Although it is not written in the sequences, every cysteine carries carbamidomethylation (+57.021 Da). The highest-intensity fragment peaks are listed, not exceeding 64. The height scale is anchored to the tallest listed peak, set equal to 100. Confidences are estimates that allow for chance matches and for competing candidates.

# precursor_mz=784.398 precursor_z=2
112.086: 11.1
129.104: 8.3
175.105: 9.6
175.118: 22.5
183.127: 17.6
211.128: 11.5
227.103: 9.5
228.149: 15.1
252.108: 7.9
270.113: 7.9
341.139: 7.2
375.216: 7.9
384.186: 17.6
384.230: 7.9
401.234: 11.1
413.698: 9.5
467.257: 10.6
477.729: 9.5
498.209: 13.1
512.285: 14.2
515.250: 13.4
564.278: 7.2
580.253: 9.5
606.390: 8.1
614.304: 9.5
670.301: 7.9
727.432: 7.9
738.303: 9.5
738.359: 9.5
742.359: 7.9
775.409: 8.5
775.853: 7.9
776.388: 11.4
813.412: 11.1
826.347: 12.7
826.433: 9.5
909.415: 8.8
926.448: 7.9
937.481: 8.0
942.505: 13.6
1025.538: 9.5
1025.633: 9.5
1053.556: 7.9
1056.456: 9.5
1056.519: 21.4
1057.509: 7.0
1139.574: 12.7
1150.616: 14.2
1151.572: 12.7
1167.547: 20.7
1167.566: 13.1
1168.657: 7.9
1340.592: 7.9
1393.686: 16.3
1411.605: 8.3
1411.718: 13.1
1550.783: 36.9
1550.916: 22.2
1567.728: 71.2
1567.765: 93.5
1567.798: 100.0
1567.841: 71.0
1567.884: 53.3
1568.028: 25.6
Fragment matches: 1567.765 precursor; 175.118 y1; 1056.519 y9; 384.186 y3-NH3; 1393.686 b12; 228.149 b2; 512.285 b4; 515.250 y4; 1167.566 b10; 1411.718 y12; 1139.574 a10; 112.086 Imm-R-NH3; 813.412 y7; 614.304 y5; 413.698 b7^2+; 477.729 b8^2+; 738.359 b6-NH3; 1025.538 a9; 775.409 precursor-H2O^2+; 375.216 b3; 742.359 y6; 775.853 precursor-NH3^2+; 1053.556 b9; 1340.592 y11; 1057.509 y9 M+1
Suggested sequence: RAFHNEAQVNPER
Probability: 99%
Chemical formula: C66H102N24O21
Measured neutral mass: 1566.781 Da
Cleavage: one end was not made by the enzyme
Order taken from the database: N5-E6, P11-E12

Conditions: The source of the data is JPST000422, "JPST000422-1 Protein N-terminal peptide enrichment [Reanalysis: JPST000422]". Conditions of this sample: run type: fraction series; organism: Homo sapiens; strain: HEK293T; material: cells; extract: TrypN digest, SCX salt gradient fractionation; fraction: SCX fraction 38. Peptides were generated by digestion with trypsin. Spectra from Orbitrap Fusion Lumos.